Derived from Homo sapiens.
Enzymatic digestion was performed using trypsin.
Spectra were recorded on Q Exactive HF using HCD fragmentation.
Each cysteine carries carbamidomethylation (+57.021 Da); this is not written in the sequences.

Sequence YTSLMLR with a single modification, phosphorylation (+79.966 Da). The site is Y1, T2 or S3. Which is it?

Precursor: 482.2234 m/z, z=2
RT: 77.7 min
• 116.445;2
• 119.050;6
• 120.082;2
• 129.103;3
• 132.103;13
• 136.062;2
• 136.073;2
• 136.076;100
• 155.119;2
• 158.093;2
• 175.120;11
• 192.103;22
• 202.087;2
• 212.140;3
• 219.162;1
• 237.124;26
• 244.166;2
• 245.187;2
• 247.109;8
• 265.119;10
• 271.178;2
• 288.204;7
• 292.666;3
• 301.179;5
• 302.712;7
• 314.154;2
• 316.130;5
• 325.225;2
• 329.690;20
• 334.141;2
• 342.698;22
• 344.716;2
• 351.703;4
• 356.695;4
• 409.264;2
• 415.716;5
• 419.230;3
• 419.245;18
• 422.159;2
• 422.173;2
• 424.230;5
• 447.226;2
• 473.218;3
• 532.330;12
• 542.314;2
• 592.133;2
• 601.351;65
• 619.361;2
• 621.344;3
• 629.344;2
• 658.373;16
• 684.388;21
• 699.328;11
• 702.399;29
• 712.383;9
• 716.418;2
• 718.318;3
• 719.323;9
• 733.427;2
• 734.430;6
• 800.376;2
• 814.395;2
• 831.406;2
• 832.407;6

The modified site is S3, giving YTS[+79.9663]LMLR. Ion evidence (b2 at 265.119 and y5 at 699.328) fits S3, not T2. b2 at 265.119, y5 at 699.328 and y6 at 800.376 can be matched with the modification on S3, but not with it on Y1.

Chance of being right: 99%
Fragment matches:
Y immonium 136.08
y5-H3PO4 601.35
y6-H3PO4 702.40
a2 237.12
y3 419.25
y4 532.33
y5 699.33
y1 175.12
b2 265.12
b2-H2O 247.11
y2 288.20
y5-H3PO4++ 301.18
y6-H3PO4++ 351.70
precursor-H2O++ 473.22
b4-H3PO4 447.23
b3-H3PO4 334.14
y6 800.38
y2-NH3 271.18
y1-NH3 158.09